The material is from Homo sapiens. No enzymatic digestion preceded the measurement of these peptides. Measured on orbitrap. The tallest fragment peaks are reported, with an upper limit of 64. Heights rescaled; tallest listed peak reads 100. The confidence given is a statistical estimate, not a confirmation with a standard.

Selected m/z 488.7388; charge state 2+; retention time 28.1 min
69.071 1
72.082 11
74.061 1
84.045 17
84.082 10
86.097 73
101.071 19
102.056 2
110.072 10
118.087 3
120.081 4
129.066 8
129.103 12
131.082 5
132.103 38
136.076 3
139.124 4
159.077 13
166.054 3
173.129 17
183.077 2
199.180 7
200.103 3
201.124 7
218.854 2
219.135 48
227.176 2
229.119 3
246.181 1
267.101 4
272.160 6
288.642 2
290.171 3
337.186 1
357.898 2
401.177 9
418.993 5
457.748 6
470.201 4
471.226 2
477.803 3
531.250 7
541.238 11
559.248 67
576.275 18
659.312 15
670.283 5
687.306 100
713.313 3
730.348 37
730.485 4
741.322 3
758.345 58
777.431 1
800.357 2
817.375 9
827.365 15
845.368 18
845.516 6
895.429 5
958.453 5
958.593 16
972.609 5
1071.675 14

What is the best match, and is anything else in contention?
REDSAQASI [99%]

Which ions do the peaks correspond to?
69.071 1 ?
72.082 11 ?
74.061 1 ?
84.045 17 E-H2O immonium
84.082 10 ?
86.097 73 L/I immonium
101.071 19 Q immonium
102.056 2 E immonium
110.072 10 ?
118.087 3 ?
120.081 4 ?
129.066 8 ?
129.103 12 ?
131.082 5 int(SA-CO)
132.103 38 y1
136.076 3 ?
139.124 4 ?
159.077 13 int(SA)
166.054 3 ?
173.129 17 ?
183.077 2 ?
199.180 7 ?
200.103 3 int(AQ)
201.124 7 y2-H2O
218.854 2 ?
219.135 48 y2
227.176 2 ?
229.119 3 ?
246.181 1 ?
267.101 4 ?
272.160 6 y3-H2O
288.642 2 ?
290.171 3 y3
337.186 1 ?
357.898 2 ?
401.177 9 b3
418.993 5 ?
457.748 6 ?
470.201 4 b4-H2O
471.226 2 ?
477.803 3 ?
531.250 7 a5
541.238 11 b5-H2O
559.248 67 b5
576.275 18 ?
659.312 15 a6
670.283 5 b6-NH3
687.306 100 b6
713.313 3 ?
730.348 37 a7
730.485 4 ?
741.322 3 b7-NH3
758.345 58 b7
777.431 1 ?
800.357 2 ?
817.375 9 a8
827.365 15 b8-H2O
845.368 18 b8
845.516 6 ?
895.429 5 ?
958.453 5 ?
958.593 16 ?
972.609 5 ?
1071.675 14 ?

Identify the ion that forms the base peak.
The annotation at m/z 687.306 is b6, which stands for the first 6 residues (REDSAQ), charge 1+.